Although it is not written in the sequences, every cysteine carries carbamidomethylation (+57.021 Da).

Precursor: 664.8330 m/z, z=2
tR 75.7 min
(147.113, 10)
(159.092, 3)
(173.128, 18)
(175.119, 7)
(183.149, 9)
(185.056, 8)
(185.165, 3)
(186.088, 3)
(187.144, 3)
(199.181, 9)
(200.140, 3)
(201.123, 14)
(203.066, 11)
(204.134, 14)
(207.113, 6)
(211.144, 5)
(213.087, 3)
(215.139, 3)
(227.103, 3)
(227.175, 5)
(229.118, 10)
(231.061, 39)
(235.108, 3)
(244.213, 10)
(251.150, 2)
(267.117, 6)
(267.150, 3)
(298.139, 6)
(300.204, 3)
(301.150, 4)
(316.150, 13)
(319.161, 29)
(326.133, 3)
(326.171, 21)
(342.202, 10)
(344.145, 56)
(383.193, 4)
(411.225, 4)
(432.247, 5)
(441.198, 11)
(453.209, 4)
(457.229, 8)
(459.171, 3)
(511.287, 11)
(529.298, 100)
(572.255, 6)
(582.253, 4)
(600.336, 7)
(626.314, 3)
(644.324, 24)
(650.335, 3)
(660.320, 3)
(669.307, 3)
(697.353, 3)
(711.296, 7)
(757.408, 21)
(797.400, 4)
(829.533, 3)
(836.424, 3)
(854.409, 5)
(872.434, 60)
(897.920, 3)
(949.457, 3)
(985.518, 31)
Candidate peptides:
1. DDLLDIDPLN(deam)GK (99%)
PTMs: deamidation on N10
Monoisotopic mass: 1327.6507 Da
Share of listed intensity explained: 76%
Cleavages seen: 10 of 11
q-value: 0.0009
Neutral mass: 1327.651 Da
Order not fixed by the main ion series: none
Fragment ions:
- y5, 529.298
- y8, 872.434
- b3, 344.145
- b2, 231.061
- y9, 985.518
- y3, 319.161
- y6, 644.324
- internal IDP, 326.171
- y7, 757.408
- y2, 204.134
- internal DL-CO, 201.123
- a3, 316.150
- a2, 203.066
- internal DIDP, 441.198
- internal DL, 229.118
- internal DLL, 342.202
- y1, 147.113
- internal LL-CO, 199.181
- internal PL-CO, 183.149
- b4, 457.229
- b5, 572.255
- internal PL, 211.144
- internal LL, 227.175
- y4, 432.247
- y3-H2O, 301.150
- internal PLN(deam)G, 383.193
- internal DP, 213.087
- y6-H2O, 626.314
- b3-H2O, 326.133

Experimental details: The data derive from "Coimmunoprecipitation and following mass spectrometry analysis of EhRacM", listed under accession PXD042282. The sample material stems from Entamoeba histolytica HM-1:IMSS. Experimental condition: strain: HM-1:IMSS; material: trophozoites; genotype: HA-EhRacM overexpression; treatment: DSP crosslinking; medium: BIS medium; extract: anti-HA co-immunoprecipitation eluate. The protein sample was treated with trypsin for digestion. Source instrument: Orbitrap Fusion Lumos.